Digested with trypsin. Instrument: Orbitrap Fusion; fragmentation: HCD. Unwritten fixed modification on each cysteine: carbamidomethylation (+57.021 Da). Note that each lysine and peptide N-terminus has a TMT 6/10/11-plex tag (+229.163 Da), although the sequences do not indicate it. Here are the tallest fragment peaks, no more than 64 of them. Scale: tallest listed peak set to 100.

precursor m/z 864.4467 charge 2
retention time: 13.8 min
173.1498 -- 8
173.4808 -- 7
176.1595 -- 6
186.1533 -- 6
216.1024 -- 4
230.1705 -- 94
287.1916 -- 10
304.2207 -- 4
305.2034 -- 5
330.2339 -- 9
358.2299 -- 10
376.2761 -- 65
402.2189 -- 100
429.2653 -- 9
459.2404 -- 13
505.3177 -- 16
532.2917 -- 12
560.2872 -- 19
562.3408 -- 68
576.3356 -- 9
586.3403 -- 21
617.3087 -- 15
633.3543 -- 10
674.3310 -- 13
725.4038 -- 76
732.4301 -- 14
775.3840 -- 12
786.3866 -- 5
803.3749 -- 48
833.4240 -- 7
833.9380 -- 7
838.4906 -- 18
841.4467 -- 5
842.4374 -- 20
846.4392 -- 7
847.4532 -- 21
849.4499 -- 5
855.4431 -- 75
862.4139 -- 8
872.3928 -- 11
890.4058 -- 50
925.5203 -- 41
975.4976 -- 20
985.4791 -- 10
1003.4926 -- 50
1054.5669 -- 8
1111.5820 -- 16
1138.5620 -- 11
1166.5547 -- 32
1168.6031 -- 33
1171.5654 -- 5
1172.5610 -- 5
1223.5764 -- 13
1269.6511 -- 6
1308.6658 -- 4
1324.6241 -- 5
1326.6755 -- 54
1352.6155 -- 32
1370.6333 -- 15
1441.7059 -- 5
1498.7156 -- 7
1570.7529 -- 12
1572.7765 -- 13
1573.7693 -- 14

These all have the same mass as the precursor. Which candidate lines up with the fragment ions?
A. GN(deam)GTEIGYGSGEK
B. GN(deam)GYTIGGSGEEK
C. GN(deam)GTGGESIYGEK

C, GN(deam)GTGGESIYGEK. Tally of matched b and y ions: 14 for A, 10 for B and 24 for C.

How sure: secure
Ions assigned: [(402.2189, "b2"), (230.1705, "tag ion"), (725.4038, "y4"), (855.4431, "precursor-H2O++"), (562.3408, "y3"), (376.2761, "y1"), (1326.6755, "y11"), (890.4058, "b8"), (1003.4926, "b9"), (803.3749, "b7"), (925.5203, "y6"), (1168.6031, "y9"), (1166.5547, "b10"), (1352.6155, "b12"), (975.4976, "a9"), (560.2872, "b4"), (838.4906, "y5"), (1111.5820, "y8"), (505.3177, "y2"), (617.3087, "b5"), (459.2404, "b3"), (1223.5764, "b11"), (674.3310, "b6"), (775.3840, "a7"), (532.2917, "a4"), (872.3928, "b8-H2O"), (1138.5620, "a10"), (287.1916, "b1"), (985.4791, "b9-H2O"), (1054.5669, "y7"), (862.4139, "a8"), (1269.6511, "y10"), (1324.6241, "a12"), (1441.7059, "y12"), (1308.6658, "y11-H2O")]